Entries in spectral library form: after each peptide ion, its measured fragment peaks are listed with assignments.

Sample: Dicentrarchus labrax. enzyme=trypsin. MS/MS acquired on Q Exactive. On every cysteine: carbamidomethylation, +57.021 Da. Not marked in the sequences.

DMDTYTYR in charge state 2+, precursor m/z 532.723
74.061: 87 "immonium T"; 84.045: 176; 84.081: 170; 86.097: 696; 88.040: 192 "a1"; 102.055: 133;
104.053: 172 "immonium M"; 120.081: 207; 127.087: 85; 129.102: 192; 136.076: 278 "immonium Y"; 141.102: 97;
147.113: 71; 153.066: 104; 159.092: 67; 169.097: 85; 171.077: 999; 173.129: 419;
175.119: 283 "y1"; 186.124: 460; 201.123: 186; 217.082: 110; 218.150: 66; 219.080: 941 "a2";
237.124: 80; 247.075: 226 "b2"; 249.159: 183; 298.119: 71; 338.184: 87 "y2"; 439.230: 201 "y3";
490.241: 127; 589.309: 68; 602.293: 243 "y4"; 622.293: 74; 703.339: 334 "y5"; 722.363: 105;
786.388: 113; 800.356: 100 "y6-H2O"; 818.368: 353 "y6"; 863.436: 107
Confidence: 99%

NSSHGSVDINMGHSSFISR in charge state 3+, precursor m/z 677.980
147.113: 273; 166.139: 135; 167.938: 141; 175.119: 399 "y1"; 185.067: 167; 185.600: 145;
195.087: 154 "int(HG)"; 201.087: 165; 201.123: 290 "int(IS)"; 218.150: 183; 227.175: 135; 244.166: 540;
364.411: 200; 398.180: 195 "a4"; 426.173: 273 "b4"; 447.515: 162; 498.254: 157; 609.336: 410 "y5";
643.976: 156; 696.369: 999 "y6"; 784.318: 463 "b8"; 787.104: 170; 788.421: 355; 798.517: 198;
833.424: 449 "y7"; 890.447: 769 "y8"; 897.402: 250 "b9"; 901.509: 264; 1011.438: 220 "b10"; 1021.488: 210 "y9";
1064.574: 240; 1084.500: 266; 1135.529: 211 "y10"; 1305.142: 172
Confidence: 99%

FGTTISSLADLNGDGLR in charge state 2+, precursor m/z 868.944
120.081: 408 "immonium F"; 129.102: 174; 130.086: 157; 136.076: 150; 147.113: 137; 159.092: 106;
175.119: 208 "y1"; 196.767: 94; 205.097: 131 "b2"; 215.139: 97 "int(TI)"; 231.062: 94; 233.164: 102;
242.114: 134; 345.225: 588 "y3"; 360.105: 112; 371.171: 176; 389.182: 216 "b4-H2O"; 413.131: 149;
437.215: 100; 442.731: 102; 455.226: 115; 474.272: 132; 484.258: 105; 517.273: 109 "y5";
583.255: 133; 631.317: 119 "y6"; 656.313: 172; 726.407: 113; 727.347: 178; 744.399: 359 "y7";
826.415: 319; 840.431: 226; 859.427: 306 "y8"; 930.465: 715 "y9"; 1043.548: 201 "y10"; 1130.584: 334 "y11";
1181.628: 116; 1200.593: 99 "y12-NH3"; 1217.610: 999 "y12"; 1330.699: 207 "y13"
Confidence: 99%